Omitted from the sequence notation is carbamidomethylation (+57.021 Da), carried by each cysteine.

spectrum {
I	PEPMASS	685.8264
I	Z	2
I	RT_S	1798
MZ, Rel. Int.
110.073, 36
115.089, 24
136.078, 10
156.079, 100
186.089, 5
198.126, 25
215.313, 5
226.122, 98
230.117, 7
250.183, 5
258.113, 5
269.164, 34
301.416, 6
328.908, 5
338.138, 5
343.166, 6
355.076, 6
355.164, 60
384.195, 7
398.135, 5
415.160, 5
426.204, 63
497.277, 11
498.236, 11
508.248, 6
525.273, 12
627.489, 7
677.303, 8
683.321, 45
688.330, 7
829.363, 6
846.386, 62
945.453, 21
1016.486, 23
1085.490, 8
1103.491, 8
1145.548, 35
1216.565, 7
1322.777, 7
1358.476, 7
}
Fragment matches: immonium H (110.073), immonium Y (136.078), y1 (156.079), internal GQ (186.089), a2 (198.126), b2 (226.122), internal QE-CO (230.117), internal QE (258.113), y2 (269.164), b3-NH3 (338.138), internal NDI (343.166), b3 (355.164), y3 (384.195), internal GQND (415.160), b4 (426.204), a5 (497.277), y4 (498.236), b5-NH3 (508.248), b5 (525.273), y6 (683.321), b6 (688.330), y7-NH3 (829.363), y7 (846.386), y8 (945.453), y9 (1016.486), y10 (1145.548)
Proposed peptides:
#1 PQEAVYGQNDIH (confidence 0.99)
Modifications: none
Elemental formula: C59H87N17O21
Matched intensity: 87%
Bonds covered: 9 of 11
Protein match: Ras GTPase-activating protein-binding protein 2 (G3BP2, Q9UN86)
Position in protein: 51-62
Taxon: Homo sapiens
Measured neutral mass: 1369.638 Da

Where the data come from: The sample was obtained from Homo sapiens. The technique used to fragment the peptides was HCD.